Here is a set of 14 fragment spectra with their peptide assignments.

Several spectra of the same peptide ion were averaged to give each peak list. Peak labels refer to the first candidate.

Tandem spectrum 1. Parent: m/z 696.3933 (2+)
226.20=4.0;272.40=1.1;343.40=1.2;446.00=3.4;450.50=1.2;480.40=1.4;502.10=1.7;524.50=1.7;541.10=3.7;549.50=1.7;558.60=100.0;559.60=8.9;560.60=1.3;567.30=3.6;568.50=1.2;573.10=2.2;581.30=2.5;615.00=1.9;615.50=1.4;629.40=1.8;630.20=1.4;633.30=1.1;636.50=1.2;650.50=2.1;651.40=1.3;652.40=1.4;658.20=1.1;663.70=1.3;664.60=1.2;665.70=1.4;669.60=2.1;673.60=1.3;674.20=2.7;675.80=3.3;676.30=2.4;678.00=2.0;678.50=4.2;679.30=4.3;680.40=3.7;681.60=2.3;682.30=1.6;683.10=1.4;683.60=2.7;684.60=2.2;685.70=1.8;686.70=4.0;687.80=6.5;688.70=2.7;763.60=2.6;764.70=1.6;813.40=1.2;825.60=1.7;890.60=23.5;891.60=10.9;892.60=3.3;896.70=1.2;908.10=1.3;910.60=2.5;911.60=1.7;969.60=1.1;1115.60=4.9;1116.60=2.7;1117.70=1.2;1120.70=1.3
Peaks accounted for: y5+ 567.30; y8+ +PLL 890.60; y8++ 446.00; y10+ +PQ 1115.60; y10++ 558.60; b5-H2O+ 581.30; y8+ M+1 891.60; y10+ M+1 1116.60
Candidate: YLPQPLLSHAPR
Probability: 0.99
Protein's organism: Rattus norvegicus

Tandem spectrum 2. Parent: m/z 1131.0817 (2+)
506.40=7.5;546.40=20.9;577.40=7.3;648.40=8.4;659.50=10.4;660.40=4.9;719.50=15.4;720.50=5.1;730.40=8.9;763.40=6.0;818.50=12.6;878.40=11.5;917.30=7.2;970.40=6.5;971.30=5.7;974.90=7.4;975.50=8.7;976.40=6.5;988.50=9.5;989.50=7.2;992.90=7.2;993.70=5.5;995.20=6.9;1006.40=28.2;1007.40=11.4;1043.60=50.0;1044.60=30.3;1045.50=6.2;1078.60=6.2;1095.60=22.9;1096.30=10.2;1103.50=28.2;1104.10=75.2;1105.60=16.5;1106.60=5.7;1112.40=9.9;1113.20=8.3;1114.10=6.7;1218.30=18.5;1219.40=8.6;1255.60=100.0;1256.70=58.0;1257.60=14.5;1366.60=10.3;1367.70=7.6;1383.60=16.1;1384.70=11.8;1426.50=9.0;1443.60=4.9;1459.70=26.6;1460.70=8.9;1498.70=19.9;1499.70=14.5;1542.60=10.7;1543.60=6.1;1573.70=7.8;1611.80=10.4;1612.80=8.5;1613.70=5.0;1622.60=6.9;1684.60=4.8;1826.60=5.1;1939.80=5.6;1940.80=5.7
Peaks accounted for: y4+ 506.40; y5+ +A 577.40; y6+ +A 648.40; y7+ +A 719.50; y8+ +V 818.50; y11+ +PGA 1043.60; y13+ +PD 1255.60; y14+ +Q 1383.60; y15+ +D 1498.70; y16+ +L 1611.80; y20++ 992.90; b7+ 763.40; b8+ +D 878.40; b9+ +Q 1006.40; b10+ +P 1103.50; b14+ 1443.60; b15+ +V 1542.60; b16+ +A 1613.70; b20+ 1939.80; y14-NH3+ 1366.60; b9-H2O+ 988.50; b14-NH3+ 1426.50; y7+ M+1 720.50; b9+ M+1 1007.40; y11+ M+1 1044.60; y13+ M+1 1256.70; y14-NH3+ M+1 1367.70; y14+ M+1 1384.70; y15+ M+1 1499.70; b15+ M+1 1543.60; y16+ M+1 1612.80; b20+ M+1 1940.80
Candidate: YISSAQLDQPDPGAVAAAAIFR
Probability: 0.99
Protein's organism: Rattus norvegicus

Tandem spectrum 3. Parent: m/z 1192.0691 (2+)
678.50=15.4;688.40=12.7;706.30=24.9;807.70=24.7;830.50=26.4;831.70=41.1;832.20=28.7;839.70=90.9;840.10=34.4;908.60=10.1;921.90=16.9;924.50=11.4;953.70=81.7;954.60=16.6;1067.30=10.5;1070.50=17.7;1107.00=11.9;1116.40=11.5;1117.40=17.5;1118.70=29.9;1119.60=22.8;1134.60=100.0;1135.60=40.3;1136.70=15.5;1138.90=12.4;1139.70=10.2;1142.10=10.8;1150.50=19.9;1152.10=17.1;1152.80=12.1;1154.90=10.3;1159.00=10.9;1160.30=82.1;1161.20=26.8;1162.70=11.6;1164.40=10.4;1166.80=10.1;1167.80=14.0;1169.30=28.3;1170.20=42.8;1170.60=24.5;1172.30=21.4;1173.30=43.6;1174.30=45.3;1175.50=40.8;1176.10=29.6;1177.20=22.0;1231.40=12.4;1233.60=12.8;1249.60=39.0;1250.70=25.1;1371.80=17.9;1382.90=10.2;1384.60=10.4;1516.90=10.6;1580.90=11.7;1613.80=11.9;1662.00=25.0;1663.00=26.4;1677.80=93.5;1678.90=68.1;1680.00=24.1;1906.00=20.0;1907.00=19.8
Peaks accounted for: y8+ 924.50; y10+ +PI 1134.60; y11+ +V 1233.60; y14+ +PSY 1580.90; y15+ +P 1677.80; y15++ 839.70; y17+ +PM 1906.00; y17++ 953.70; y20++ +GGL 1067.30; b11+ 1150.50; b12+ +V 1249.60; b7-H2O+ or y6-H2O+ 688.40; y6+ or b7+ 706.30; y10+ M+1 1135.60; b12+ M+1 1250.70; y15+ M+1 1678.90; y17+ M+1 1907.00
Candidate: YSGGLPMPPSYVPIAM[Oxidation]SELSDR
Probability: 0.90

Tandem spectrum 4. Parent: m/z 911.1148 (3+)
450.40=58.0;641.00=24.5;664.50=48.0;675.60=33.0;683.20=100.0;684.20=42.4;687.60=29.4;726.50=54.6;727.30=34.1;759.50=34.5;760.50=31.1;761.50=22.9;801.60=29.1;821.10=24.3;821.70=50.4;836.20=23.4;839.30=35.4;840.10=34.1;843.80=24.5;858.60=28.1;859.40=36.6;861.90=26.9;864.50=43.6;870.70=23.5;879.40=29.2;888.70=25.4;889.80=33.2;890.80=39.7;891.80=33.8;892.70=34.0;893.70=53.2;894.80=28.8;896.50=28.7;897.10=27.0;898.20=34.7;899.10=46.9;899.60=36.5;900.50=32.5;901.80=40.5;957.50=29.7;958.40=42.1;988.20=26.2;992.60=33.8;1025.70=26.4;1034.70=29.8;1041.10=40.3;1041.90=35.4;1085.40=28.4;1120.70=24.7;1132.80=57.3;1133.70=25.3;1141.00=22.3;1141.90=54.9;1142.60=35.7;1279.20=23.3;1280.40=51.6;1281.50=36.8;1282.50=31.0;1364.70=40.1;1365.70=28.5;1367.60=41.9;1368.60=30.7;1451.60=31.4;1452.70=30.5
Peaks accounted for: y3+ +FQR 450.40; y5+ +TI 664.50; y7+ +SL 864.50; y8+ +Q 992.60; y9+ +Q 1120.70; y11+ +PF 1364.70; y11++ 683.20; y12+ +S 1451.60; y12++ 726.50; y15++ +SQI 890.80; b10+ 1280.40; b10++ 641.00; b11+ +S 1367.60; b14++ +PFQ 870.70; b17++ +QSL 1034.70; b18++ +T 1085.40; b19++ +I 1141.90; b21++ +FQ 1279.20; b17-H2O++ 1025.70; b10+ M+1 1281.50; y11+ M+1 1365.70; b11+ M+1 1368.60; y12+ M+1 1452.70
Candidate: YYLHC[Carbamidomethyl]SQSQISPFQQSLTIFQR
Probability: 0.90

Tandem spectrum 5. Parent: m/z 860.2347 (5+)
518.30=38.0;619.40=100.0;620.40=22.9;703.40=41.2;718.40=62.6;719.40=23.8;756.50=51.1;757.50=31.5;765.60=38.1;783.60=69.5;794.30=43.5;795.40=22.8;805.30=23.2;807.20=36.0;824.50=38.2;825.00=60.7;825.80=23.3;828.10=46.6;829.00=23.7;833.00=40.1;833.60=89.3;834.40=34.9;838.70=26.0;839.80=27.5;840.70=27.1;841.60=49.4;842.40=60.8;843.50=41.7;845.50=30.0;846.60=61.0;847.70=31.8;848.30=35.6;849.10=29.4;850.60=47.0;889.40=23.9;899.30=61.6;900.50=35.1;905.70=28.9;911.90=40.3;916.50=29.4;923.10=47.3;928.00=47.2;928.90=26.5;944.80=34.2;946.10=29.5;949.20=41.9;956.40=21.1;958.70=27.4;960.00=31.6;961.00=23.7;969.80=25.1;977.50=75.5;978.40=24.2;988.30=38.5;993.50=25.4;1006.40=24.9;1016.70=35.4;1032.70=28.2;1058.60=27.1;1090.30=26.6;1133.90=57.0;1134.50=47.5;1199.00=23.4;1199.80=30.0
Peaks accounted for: y5+ 518.30; y6+ +T 619.40; y7+ +V 718.40; y9+ +QF 993.50; y20++ 1134.50; y24+++ 889.40; y25+++ +T 923.10; y32+++ 1199.00; b6+ 703.40; b17++ 958.70; y16++ or b24-H2O+++ 905.70; y6+ M+1 620.40; y7+ M+1 719.40
Candidate: YNALKIPVPEDKYTALVDAEEKEDVKNC[Carbamidomethyl]AQFVTGSQAR
Probability: 0.99
Protein's organism: Rattus norvegicus

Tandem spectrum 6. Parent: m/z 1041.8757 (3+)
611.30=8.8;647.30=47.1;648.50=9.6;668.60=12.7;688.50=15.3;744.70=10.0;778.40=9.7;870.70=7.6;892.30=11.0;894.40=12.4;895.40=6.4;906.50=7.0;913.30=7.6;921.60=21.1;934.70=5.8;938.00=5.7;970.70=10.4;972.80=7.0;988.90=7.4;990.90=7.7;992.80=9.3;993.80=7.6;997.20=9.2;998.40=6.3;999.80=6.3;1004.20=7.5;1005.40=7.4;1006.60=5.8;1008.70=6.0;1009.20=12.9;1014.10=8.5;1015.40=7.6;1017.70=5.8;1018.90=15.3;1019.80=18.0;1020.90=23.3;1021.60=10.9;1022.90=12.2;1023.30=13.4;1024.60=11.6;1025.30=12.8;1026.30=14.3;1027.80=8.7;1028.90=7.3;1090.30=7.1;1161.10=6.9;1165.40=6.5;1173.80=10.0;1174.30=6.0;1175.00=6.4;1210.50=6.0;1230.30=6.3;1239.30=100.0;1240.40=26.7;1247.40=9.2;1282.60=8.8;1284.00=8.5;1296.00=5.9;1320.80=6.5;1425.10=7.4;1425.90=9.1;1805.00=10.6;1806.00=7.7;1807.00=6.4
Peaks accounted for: y6+ 647.30; y7+ +M 778.40; y8+ +N 892.30; y11+ +DFQ 1282.60; y18++ 1017.70; b6+ 611.30; b8+ +PW 894.40; b14++ 744.70; b17++ +LQI 921.60; b21++ 1173.80; b22++ +M 1239.30; b26++ 1425.10; b22-H2O++ 1230.30; b8+ M+1 895.40
Candidate: YPPGPVPWPVLGNLLQIDFQNMPAGFQK
Probability: 0.90
Protein's organism: Rattus norvegicus

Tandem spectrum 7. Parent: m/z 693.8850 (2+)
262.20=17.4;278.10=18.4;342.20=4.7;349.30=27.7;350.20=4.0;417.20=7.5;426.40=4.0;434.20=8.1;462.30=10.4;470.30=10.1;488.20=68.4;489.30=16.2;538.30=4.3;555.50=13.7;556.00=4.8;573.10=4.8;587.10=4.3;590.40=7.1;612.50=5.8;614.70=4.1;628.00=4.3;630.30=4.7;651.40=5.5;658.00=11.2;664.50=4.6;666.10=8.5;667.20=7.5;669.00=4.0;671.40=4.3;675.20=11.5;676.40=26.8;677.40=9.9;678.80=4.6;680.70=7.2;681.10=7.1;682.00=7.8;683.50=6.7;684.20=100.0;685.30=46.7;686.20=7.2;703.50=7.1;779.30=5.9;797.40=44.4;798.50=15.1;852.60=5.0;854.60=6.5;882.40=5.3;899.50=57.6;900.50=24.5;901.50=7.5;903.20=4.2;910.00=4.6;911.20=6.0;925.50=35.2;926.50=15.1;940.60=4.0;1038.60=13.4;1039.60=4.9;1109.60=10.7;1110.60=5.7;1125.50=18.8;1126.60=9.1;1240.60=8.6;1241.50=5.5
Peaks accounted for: y2+ +DK 262.20; y4+ +PE 488.20; y6+ +PV 684.20; y7+ +I 797.40; y8+ +K 925.50; y9+ +L 1038.60; y10+ +A 1109.60; y10++ 555.50; b2+ +YN 278.10; b3+ +A 349.30; b4+ +L 462.30; b5+ +K 590.40; b6+ +I 703.50; b8+ +PV 899.50; b10+ +PE 1125.50; b11+ +D 1240.60; y7-H2O+ 779.30; b8-NH3+ 882.40; a4+ 434.20; b3+ M+1 350.20; y4+ M+1 489.30; y7+ M+1 798.50; b8+ M+1 900.50; y8+ M+1 926.50; y9+ M+1 1039.60; y10+ M+1 1110.60; b10+ M+1 1126.60; b11+ M+1 1241.50
Candidate: YNALKIPVPEDK
Probability: 0.99
Protein's organism: Rattus norvegicus

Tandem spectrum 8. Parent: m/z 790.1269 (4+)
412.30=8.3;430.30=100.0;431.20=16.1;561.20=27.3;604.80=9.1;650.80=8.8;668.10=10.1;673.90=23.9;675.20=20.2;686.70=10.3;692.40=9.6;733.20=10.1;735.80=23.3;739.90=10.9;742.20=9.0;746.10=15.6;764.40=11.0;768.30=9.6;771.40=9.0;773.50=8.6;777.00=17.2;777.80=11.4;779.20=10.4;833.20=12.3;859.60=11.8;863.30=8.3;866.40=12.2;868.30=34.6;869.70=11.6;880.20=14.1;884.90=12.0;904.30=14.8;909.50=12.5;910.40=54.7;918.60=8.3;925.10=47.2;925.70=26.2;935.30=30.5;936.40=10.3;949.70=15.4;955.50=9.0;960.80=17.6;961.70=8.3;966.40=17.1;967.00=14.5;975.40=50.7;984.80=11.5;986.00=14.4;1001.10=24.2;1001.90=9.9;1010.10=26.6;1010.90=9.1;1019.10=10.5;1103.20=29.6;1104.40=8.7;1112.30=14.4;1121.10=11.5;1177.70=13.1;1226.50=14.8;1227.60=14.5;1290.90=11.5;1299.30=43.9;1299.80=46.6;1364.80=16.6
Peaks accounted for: y4+ 430.30; y5+ +M 561.20; y6+ +N 675.20; y8+ +ME 935.30; y10++ +SW 604.80; b14++ 768.30; b15++ +E 833.20; b16++ +A 868.30; b17++ +I 925.10; b18++ +T 975.40; b19++ +S 1019.10; b20++ +W 1112.30; b21++ +M 1177.70; b23++ +EN 1299.30; b24++ +M 1364.80; b16-H2O++ 859.60; b19-H2O++ 1010.10; y8+ M+1 936.40
Candidate: YLATLDTLSGHTVYEAITSWMENMPEGK
Probability: 0.99
Protein's organism: Rattus norvegicus

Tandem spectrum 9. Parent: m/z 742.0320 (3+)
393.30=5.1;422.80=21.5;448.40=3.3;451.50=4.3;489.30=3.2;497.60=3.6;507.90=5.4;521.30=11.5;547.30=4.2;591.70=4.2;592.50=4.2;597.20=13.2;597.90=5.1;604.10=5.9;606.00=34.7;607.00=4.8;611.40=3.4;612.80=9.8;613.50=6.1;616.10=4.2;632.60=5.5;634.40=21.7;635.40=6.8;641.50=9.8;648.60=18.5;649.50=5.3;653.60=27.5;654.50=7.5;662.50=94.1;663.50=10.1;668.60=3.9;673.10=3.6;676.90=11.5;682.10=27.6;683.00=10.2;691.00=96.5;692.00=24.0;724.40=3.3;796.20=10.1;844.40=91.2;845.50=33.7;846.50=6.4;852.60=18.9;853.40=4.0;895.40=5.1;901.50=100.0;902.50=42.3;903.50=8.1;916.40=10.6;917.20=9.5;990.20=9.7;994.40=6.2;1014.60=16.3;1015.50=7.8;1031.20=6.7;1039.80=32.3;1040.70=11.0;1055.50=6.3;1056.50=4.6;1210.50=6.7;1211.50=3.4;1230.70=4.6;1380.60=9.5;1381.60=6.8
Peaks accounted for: y10+ 1210.50; y10++ 606.00; y11++ +L 662.50; y14++ +GLP 796.20; b5+ 634.40; b8+ +GLP 901.50; b8++ 451.50; b9+ +L 1014.60; b9++ 507.90; b18++ 1039.80; y11-H2O++ 653.60; b5+ M+1 635.40; b8+ M+1 902.50; b9+ M+1 1015.50; y10+ M+1 1211.50
Candidate: YREANGLPLMESNRFDPSK
Probability: 0.85
Close rivals: something else (0.15)

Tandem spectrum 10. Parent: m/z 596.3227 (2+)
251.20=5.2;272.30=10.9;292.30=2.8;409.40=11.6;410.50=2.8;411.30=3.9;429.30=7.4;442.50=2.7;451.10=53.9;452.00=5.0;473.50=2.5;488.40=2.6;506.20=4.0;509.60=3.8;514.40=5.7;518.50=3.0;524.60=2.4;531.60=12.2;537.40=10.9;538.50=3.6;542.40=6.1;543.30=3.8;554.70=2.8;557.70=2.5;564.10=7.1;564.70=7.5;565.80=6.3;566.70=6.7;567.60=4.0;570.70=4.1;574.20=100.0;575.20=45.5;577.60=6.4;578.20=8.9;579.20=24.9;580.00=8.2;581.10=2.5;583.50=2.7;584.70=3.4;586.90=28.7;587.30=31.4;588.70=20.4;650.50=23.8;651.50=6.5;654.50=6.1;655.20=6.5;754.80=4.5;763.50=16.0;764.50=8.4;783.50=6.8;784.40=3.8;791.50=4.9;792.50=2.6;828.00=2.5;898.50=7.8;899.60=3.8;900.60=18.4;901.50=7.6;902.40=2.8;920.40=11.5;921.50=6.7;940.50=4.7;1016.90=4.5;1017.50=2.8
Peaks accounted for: y2+ +PR 272.30; y3+ +H 409.40; y4+ +Q 537.40; y5+ +L 650.50; y6+ +L 763.50; y7+ +H 900.60; y7++ 451.10; b2+ +YQ 292.30; b3+ +H 429.30; b4+ +L 542.40; b6+ +LQ 783.50; b3-H2O+ 411.30; a4+ 514.40; prec-H2O++ 587.30; y3+ M+1 410.50; y4+ M+1 538.50; y5+ M+1 651.50; y6+ M+1 764.50; b6+ M+1 784.40; y7+ M+1 901.50
Candidate: YQHLLQHPR
Probability: 0.99

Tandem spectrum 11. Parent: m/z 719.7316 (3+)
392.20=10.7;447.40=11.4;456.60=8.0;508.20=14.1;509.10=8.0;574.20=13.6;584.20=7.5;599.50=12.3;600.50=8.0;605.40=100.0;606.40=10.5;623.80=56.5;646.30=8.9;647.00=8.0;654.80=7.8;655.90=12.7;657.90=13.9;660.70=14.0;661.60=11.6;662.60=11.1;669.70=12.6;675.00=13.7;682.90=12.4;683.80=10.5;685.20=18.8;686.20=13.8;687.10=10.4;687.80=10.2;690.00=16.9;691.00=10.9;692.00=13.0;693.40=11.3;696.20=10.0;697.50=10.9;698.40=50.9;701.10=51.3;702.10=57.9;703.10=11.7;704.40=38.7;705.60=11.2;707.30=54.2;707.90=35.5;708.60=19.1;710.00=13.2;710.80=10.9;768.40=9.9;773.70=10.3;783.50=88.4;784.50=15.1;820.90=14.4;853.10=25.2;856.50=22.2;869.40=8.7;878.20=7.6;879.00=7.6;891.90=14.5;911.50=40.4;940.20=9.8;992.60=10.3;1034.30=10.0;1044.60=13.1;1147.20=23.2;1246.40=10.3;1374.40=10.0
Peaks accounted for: y5+ 599.50; y7+ +PS 783.50; y7++ 392.20; y8+ +Q 911.50; b9+ 1034.30; b10++ +L 574.20; b11+ +V 1246.40; b11++ 623.80; b12++ +Q 687.80; a6+ 707.30; y7+ M+1 784.50
Candidate: YLTLEDVAELVQPSPLTLR
Probability: 0.90
Protein's organism: Rattus norvegicus

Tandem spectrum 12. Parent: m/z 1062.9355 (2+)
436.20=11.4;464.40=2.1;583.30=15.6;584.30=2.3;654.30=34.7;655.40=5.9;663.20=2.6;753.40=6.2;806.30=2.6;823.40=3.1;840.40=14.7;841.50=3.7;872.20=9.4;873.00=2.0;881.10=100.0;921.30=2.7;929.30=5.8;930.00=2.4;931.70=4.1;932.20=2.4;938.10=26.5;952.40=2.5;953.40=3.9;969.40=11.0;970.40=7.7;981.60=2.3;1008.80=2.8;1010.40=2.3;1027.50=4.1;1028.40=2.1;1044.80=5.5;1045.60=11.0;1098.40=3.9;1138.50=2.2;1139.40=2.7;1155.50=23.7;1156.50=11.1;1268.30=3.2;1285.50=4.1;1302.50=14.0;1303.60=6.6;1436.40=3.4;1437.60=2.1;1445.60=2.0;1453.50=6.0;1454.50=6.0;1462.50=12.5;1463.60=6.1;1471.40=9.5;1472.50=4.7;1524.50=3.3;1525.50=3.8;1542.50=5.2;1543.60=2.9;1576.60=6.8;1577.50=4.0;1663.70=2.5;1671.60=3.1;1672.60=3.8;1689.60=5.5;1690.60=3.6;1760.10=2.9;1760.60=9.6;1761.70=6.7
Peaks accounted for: y3+ +C[Carbamidomethyl]EK 436.20; y4+ +F 583.30; y5+ +A 654.30; y6+ +V 753.40; y7+ +S 840.40; y8+ +E 969.40; y9+ +E 1098.40; y10+ +G 1155.50; y11+ +F 1302.50; y12+ +C[Carbamidomethyl] 1462.50; y13+ +N 1576.60; y14+ +S 1663.70; y15+ +P 1760.60; y15++ 881.10; y16++ +N 938.10; y17++ +S 981.60; b6+ 663.20; b8+ +C[Carbamidomethyl]F 970.40; b9+ +G 1027.50; b13+ 1471.40; b14+ +A 1542.50; b15+ +F 1689.60; y12-NH3+ 1445.60; b7-NH3+ 806.30; b8-NH3+ 953.40; b9-NH3+ 1010.40; b10-NH3+ 1139.40; b13-H2O+ 1453.50; b13-NH3+ 1454.50; b14-NH3+ 1525.50; b15-H2O+ 1671.60; b15-NH3+ 1672.60; y4+ M+1 584.30; y5+ M+1 655.40; y7+ M+1 841.50; b9+ M+1 1028.40; y11+ M+1 1303.60; y12+ M+1 1463.60; b13+ M+1 1472.50; b14+ M+1 1543.60; y13+ M+1 1577.50; b15+ M+1 1690.60; y15+ M+1 1761.70
Candidate: YSNPSNC[Carbamidomethyl]FGEESVAFC[Carbamidomethyl]EK
Probability: 0.99
Protein's organism: Rattus norvegicus

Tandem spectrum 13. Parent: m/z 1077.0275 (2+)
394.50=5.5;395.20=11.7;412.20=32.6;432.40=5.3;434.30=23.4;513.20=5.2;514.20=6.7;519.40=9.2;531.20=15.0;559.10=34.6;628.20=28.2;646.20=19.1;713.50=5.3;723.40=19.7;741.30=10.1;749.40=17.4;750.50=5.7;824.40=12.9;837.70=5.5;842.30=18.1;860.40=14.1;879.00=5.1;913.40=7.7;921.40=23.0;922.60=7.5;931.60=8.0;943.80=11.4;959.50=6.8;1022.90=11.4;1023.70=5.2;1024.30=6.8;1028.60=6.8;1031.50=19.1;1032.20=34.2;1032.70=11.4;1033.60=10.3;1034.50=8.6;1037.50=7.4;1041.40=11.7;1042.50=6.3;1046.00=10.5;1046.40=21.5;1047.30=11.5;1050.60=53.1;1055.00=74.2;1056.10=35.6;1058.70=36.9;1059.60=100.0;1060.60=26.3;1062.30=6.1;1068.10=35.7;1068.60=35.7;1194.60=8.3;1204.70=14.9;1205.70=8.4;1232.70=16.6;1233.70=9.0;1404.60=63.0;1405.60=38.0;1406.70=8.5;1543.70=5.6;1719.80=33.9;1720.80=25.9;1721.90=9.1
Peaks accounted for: y4+ 434.30; y7+ +C[Carbamidomethyl]TE 824.40; y8+ +P 921.40; y9+ +L 1034.50; y10+ +C[Carbamidomethyl] 1194.60; y12+ +PI 1404.60; y14++ +LR 837.70; b6+ 749.40; b8+ +PI 959.50; b10+ +C[Carbamidomethyl]L 1232.70; b14+ 1719.80; b14++ 860.40; y13-NH3+ 1543.70; y15-H2O++ 879.00; a8+ 931.60; prec-H2O++ 1068.10; b6+ M+1 750.50; y8+ M+1 922.60; b10+ M+1 1233.70; y12+ M+1 1405.60; b14+ M+1 1720.80
Candidate: YSQTLRPIC[Carbamidomethyl]LPC[Carbamidomethyl]TEGTTR
Probability: 0.90

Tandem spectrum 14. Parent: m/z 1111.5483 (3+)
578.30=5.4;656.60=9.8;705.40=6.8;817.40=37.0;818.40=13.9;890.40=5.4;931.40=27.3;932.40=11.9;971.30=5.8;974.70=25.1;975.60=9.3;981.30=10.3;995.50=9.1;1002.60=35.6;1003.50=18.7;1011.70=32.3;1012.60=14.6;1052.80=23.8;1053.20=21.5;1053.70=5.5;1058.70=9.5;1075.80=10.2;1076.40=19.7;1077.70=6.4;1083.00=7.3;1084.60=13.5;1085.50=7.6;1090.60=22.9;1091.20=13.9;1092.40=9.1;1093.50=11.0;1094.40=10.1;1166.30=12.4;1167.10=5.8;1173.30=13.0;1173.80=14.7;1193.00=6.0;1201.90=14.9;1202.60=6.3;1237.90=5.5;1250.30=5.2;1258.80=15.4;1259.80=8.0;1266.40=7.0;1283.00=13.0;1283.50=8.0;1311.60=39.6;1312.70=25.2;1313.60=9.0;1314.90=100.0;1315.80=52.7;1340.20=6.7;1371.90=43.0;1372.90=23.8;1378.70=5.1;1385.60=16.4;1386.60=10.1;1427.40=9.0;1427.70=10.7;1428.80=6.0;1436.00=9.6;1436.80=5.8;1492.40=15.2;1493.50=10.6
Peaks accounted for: y5+ 578.30; y8+ +PAA 817.40; y9+ +N 931.40; y13+ 1311.60; y13++ 656.60; y19++ 974.70; y20++ +R 1052.80; y22++ +LQ 1173.30; y23++ +E 1237.90; y24++ +G 1266.40; y25++ +P 1314.90; y26++ +N 1371.90; y27++ +Q 1436.00; y28++ +L 1492.40; b5+ 705.40; b11+ 1385.60; b17++ 1011.70; b20++ +PVL 1166.30; b21++ +A 1201.90; b22++ +N 1258.80; b8-NH3+ 971.30; y10+ or b17-H2O++ 1002.60; y8+ M+1 818.40; y9+ M+1 932.40; y13+ M+1 1312.70; b11+ M+1 1386.60
Candidate: YWLQNPGELQRPSFSAM[Oxidation]PVLANPAATAAC[Carbamidomethyl]R
Probability: 0.99
Protein's organism: Rattus norvegicus

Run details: The sample material stems from Rattus norvegicus. MS/MS fragmentation: CID. Fragment masses are of low resolution, good to about 0.5 m/z.